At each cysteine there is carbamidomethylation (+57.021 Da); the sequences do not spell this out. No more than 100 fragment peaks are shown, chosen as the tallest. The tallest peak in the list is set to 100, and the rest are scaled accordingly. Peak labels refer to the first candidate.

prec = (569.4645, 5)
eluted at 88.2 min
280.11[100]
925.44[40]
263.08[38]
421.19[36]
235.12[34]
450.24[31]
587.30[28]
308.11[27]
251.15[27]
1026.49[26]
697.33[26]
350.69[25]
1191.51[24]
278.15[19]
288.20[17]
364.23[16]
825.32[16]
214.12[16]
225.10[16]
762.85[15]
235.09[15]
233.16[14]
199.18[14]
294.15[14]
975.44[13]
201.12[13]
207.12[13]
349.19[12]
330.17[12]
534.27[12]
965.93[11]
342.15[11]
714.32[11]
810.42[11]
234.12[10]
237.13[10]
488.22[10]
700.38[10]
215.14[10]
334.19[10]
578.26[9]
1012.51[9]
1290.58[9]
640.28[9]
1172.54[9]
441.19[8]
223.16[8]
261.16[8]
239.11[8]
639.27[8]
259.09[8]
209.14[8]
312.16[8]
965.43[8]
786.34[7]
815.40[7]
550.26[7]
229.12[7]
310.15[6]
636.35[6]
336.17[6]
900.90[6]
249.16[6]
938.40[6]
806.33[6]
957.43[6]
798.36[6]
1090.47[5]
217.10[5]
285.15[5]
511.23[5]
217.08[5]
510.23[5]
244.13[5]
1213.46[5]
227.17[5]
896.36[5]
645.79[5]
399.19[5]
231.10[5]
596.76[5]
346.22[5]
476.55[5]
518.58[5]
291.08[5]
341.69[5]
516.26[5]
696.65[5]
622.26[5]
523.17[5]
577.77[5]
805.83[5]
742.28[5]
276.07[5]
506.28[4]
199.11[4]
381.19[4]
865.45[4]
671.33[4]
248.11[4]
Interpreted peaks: internal-LI-CO 199.18; internal-VT 201.12; internal-PH-CO 207.12; internal-HV-CO 209.14; internal-TD 217.08; internal-IH-CO 223.16; internal-HS 225.10; internal-LI 227.17; internal-VE 229.12; internal-EE-CO 231.10; internal-FL-CO 233.16; internal-PH 235.12; internal-HV 237.13; internal-HT 239.11; internal-SGV 244.13; internal-IH 251.15; internal-EE 259.09; internal-FL 261.16; internal-DC 276.07; y2 278.15; a2 280.11; y5-H2O²⁺ 285.15; y5²⁺ 294.15; b2 308.11; internal-HTA 310.15; internal-PHV 334.19; b5²⁺ 336.17; y6-H2O²⁺ 341.69; y3 349.19; y6²⁺ 350.69; internal-LIH 364.23; internal-HSGV 381.19; b7-H2O²⁺ 399.19; b3 421.19; internal-HTAM 441.19; y4 450.24; y12³⁺ 476.55; y8²⁺ 488.22; a4 506.28; internal-EFPH 511.23; b4-H2O 516.26; b13³⁺ 518.58; b4 534.27; internal-PHVTD 550.26; b10-H2O²⁺ 577.77; y5 587.30; y11²⁺ 645.79; b5 671.33; y6 700.38; y12²⁺ 714.32; y13²⁺ 762.85; y15²⁺ 900.90; y8-H2O 957.43; y16²⁺ 965.43; y16²⁺ iso1 965.93; y8 975.44; y9 1090.47; b10 1172.54; y10 1191.51; y11 1290.58
Ranked matches:
1. CFLIHSGVEEFPHVTDCDLHTAMK (confidence 99%)
Calculated monoisotopic mass: 2842.2877 Da | Mass error: -0.6 ppm | Share of listed intensity explained: 65% | Backbone bonds with an ion: 18 of 23 | Organism: Dicentrarchus labrax | Precursor neutral mass: 2842.286 Da

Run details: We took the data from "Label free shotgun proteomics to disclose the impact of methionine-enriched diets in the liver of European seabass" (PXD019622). The sample derives from Dicentrarchus labrax. Experimental condition: material: liver; time: 85 days of feeding. The proteins underwent trypsin digestion. Recorded on Q Exactive.